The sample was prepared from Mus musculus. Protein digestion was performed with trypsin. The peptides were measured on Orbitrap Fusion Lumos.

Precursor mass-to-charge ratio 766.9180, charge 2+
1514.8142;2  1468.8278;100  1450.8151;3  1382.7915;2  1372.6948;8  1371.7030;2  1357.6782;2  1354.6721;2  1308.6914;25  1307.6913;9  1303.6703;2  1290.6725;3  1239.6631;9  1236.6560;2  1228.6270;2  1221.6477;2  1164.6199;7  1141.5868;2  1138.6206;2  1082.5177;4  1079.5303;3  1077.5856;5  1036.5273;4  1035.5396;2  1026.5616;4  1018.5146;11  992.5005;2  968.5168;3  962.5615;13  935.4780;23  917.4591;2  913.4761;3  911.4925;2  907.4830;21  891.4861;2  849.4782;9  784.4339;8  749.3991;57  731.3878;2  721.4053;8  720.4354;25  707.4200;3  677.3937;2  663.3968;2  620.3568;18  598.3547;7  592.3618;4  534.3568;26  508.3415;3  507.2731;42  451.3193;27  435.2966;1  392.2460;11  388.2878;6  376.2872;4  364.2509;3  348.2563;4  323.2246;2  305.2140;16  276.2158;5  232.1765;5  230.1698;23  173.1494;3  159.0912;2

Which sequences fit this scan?
#1 [+304.2071]-SDLEWM[+15.9949]K[+304.2071]: 99%

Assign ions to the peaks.
451.3193 is y1 | 598.3547 is y2 | 784.4339 is y3 | 913.4761 is y4 | 1026.5616 is y5 | 1141.5868 is y6 | 392.2460 is b1 | 507.2731 is b2 | 620.3568 is b3 | 749.3991 is b4 | 935.4780 is b5 | 1082.5177 is b6 | 534.3568 is y2-64 | 720.4354 is y3-64 | 849.4782 is y4-64 | 962.5615 is y5-64 | 1077.5856 is y6-64 | 731.3878 is b4-18 | 917.4591 is b5-18 | 1018.5146 is b6-64 | 364.2509 is a1 | 592.3618 is a3 | 721.4053 is a4 | 907.4830 is a5 | 159.0912 is Imm-W | 305.2140 is tag ion

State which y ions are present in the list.
y1, y2, y3, y4, y5 and y6.

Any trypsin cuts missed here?
None were missed.